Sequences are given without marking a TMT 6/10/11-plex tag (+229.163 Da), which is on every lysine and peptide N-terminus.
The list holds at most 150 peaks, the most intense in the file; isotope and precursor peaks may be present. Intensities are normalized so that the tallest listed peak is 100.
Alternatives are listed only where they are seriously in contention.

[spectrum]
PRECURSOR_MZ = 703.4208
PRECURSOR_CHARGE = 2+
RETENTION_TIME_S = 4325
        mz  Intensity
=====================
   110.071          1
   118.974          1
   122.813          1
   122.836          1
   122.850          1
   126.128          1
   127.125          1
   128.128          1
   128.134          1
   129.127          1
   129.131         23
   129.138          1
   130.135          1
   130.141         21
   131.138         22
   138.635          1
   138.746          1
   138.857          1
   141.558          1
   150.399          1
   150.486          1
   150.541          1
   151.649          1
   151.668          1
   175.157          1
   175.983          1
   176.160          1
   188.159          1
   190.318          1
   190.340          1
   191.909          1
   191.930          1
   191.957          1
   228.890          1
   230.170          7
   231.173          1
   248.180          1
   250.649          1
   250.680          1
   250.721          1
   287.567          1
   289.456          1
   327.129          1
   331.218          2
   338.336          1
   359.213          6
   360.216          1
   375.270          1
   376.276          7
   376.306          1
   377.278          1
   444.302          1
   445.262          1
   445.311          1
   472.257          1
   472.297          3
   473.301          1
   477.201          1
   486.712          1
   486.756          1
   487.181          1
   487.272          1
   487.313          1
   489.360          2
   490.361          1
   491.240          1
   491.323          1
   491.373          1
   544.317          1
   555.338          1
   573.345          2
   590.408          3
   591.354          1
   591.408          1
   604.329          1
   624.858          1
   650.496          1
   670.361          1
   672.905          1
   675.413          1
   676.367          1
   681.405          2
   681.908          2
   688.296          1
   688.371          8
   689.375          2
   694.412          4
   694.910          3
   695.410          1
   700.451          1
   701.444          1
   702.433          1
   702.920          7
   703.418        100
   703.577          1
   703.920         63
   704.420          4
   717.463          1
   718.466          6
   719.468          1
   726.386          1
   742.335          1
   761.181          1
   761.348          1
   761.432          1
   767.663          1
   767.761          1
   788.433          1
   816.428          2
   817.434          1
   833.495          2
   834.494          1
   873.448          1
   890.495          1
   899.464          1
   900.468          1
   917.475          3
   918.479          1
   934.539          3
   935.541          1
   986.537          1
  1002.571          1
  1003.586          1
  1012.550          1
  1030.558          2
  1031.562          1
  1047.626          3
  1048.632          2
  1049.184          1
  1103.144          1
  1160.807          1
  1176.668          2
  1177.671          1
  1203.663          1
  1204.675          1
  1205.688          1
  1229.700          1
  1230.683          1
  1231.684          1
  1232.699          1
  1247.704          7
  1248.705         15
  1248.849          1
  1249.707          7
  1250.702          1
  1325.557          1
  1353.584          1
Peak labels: y1 = 376.276, y2 = 489.360, y3 = 590.408, y4 = 718.466, y5 = 833.495, y6 = 934.539, y7 = 1047.626, b1 = 359.213, b2 = 472.297, b3 = 573.345, b4 = 688.371, b5 = 816.428, b6 = 917.475, b7 = 1030.558, y4-H2O = 700.451, y4-NH3 = 701.444, b3-H2O = 555.338, b4-H2O = 670.361, b6-H2O = 899.464, b7-H2O = 1012.550, a1 = 331.218, a2 = 444.302, a5 = 788.433, a7 = 1002.571, precursor-H2O++ = 694.412, precursor++ = 703.418, cleaved tag = 230.170, tag reporter = 126.128, tag reporter = 127.125, tag reporter = 128.128, tag reporter = 128.134, tag reporter = 129.127, tag reporter = 129.131, tag reporter = 129.138, tag reporter = 130.135, tag reporter = 130.141, tag reporter = 131.138, cleaved tag isotope = 231.173, b1 isotope = 360.216, y1 isotope = 377.278, b2 isotope = 473.301, y2 isotope = 490.361, y3 isotope = 591.408, b4 isotope = 689.375, precursor-H2O++ isotope = 694.910, precursor-H2O++ 2nd isotope = 695.410, precursor++ isotope = 703.920, precursor++ 2nd isotope = 704.420, y4 isotope = 719.468, b5 isotope = 817.434, y5 isotope = 834.494, b6-H2O isotope = 900.468, b6 isotope = 918.479, y6 isotope = 935.541, b7 isotope = 1031.562, y7 isotope = 1048.632
Candidate sequences: {"ELTDQTIK": "secure"}
Modified residues: only the fixed ones; Chemical formula: C56[13C]8H110N12[15N]2O20; Share of listed intensity explained: 81%; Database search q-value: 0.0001; Observed mass: 1404.827 Da

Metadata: The analysed material came from Lacticaseibacillus rhamnosus. Sample details: strain: BS-Pro-8 (KCTC 15876BP); material: bacterial vesicles (extracellular vesicles and cell-derived vesicles, pooled); method: TMT 6-plex, nano-LC C18, Orbitrap Exploris 480; tmt channels: extracellular vesicles and cell-derived vesicles. Digestion protease: trypsin. Fragmentation type: HCD.